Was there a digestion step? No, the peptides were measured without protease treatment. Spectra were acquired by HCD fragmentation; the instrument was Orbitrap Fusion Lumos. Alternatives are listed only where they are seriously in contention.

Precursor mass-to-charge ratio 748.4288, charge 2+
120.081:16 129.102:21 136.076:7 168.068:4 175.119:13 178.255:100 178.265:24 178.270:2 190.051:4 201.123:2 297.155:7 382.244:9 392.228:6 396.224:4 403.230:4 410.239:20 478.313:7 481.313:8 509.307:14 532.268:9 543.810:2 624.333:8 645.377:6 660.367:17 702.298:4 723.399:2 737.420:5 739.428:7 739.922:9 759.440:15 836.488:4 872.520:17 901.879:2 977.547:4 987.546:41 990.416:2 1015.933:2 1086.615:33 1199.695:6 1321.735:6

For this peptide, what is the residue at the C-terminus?
It is arginine (R).

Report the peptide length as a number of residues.
The peptide is 13 residues long.

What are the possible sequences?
{"[Gln->pyro-Glu]-QGKIVDLVKELDR": "very high"}

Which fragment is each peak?
987.546 [y8], 1086.615 [y9], 410.239 [b4], 872.520 [y7], 660.367 [y5], 759.440 [y6], 509.307 [b5], 175.119 [y1], 382.244 [a4], 532.268 [y4], 481.313 [a5], 624.333 [b6], 739.428 [prec-H2O²⁺], 297.155 [b3], 1199.695 [y10], 392.228 [b4-H2O], 1321.735 [b12], 737.420 [b7], 403.230 [y3], 836.488 [b8], 543.810 [y9²⁺]

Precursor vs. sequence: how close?
theoretical_mz=748.4276; error=+1.6 ppm.